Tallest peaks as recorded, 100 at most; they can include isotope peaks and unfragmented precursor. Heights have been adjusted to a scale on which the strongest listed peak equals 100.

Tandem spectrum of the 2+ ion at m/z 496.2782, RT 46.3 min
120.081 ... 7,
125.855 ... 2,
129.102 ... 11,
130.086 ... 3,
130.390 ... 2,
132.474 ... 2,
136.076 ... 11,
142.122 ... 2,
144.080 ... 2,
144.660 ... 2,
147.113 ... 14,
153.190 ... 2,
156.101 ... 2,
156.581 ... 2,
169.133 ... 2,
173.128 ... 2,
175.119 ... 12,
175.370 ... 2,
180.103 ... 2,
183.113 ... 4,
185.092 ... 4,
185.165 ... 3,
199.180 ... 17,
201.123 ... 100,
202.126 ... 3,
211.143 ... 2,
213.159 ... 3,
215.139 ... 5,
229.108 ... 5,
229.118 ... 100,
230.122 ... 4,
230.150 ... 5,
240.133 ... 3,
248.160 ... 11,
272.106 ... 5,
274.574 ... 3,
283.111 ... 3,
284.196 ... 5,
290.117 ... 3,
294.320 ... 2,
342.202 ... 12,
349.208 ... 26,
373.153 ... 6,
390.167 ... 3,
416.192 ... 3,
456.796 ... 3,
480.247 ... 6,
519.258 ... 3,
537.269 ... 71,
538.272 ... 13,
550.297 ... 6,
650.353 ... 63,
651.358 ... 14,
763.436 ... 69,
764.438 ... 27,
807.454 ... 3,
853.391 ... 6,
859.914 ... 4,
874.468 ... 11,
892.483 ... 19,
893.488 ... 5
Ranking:
  VEIIGMTTK (99%)
Molecular formula: C43H78N10O14S; Precursor error: -0.1 ppm; Share of listed intensity explained: 81%; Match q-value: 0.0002
Assigned peaks: 201.123 = a2, 229.118 = b2, 537.269 = y5, 763.436 = y7, 650.353 = y6, 764.438 = y7 iso1, 349.208 = y3, 892.483 = y8, 147.113 = y1, 651.358 = y6 iso1, 538.272 = y5 iso1, 342.202 = b3, 129.102 = y1-H2O, 248.160 = y2, 874.468 = y8-H2O, 480.247 = y4, 230.150 = y2-H2O, 893.488 = y8 iso1, 284.196 = int. IIG, 272.106 = int. GMT-H2O, 230.122 = b2 iso1, 202.126 = a2 iso1, 519.258 = y5-H2O, 130.086 = y1-NH3, 290.117 = int. GMT

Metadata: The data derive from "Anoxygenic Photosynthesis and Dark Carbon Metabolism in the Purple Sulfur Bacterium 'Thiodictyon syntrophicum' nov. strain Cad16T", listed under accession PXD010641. This sample is of Candidatus Thiodictyon syntrophicum str. Cad16 origin. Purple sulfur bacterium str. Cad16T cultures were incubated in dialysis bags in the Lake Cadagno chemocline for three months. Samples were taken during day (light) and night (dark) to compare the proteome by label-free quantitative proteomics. Recorded for this sample: strain: Cad16T; genome: GCA_002813775.1; material: cells from in situ dialysis bag culture; medium: autotrophic Pfennig's medium II; setting: Lake Cadagno chemocline, in situ. Digestion: trypsin. The instrument in this experiment was Q Exactive; ions were fragmented by HCD.